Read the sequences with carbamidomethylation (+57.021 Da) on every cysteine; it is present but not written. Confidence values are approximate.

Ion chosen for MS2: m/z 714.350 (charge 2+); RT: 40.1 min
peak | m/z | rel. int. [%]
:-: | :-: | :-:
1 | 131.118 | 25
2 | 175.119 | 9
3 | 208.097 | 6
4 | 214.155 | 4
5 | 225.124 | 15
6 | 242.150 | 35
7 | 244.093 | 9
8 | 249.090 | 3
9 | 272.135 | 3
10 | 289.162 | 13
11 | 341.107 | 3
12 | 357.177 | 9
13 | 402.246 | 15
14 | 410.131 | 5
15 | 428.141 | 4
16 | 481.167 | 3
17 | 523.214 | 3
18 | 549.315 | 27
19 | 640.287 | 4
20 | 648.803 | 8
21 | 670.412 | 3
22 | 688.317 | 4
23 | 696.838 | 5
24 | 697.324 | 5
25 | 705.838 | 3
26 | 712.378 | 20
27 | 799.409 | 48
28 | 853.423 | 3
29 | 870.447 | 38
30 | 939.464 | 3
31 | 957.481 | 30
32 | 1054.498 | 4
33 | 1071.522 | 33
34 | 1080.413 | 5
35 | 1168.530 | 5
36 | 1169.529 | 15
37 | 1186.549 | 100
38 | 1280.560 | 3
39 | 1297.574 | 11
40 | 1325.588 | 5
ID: LQDNSASYFLNR
Confidence in the match: high, 99%
Calculated monoisotopic mass: 1426.6841 Da
Bonds covered: 10 of 11
Protein match: RWD domain-containing protein 2A (RWDD2A, Q9UIY3)
Taxon: Homo sapiens
Neutral mass: 1426.685 Da
Order not fixed by the main ion series: L1-Q2
Fragment assignments:
y10	1186.549
y6	799.409
y7	870.447
b2	242.150
y9	1071.522
y8	957.481
y4	549.315
y5	712.378
y3	402.246
b2-NH3	225.124
y10-NH3	1169.529
y2	289.162
y11-NH3	1297.574
y1	175.119
b3	357.177
int. QD	244.093
y11-H2O++	648.803
y10-H2O	1168.530
a2	214.155
y9-NH3	1054.498
y8-H2O	939.464
y7-NH3	853.423
prec-NH3++	705.838
y2-NH3	272.135

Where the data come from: The analysed material came from Homo sapiens. The data were collected using HCD fragmentation.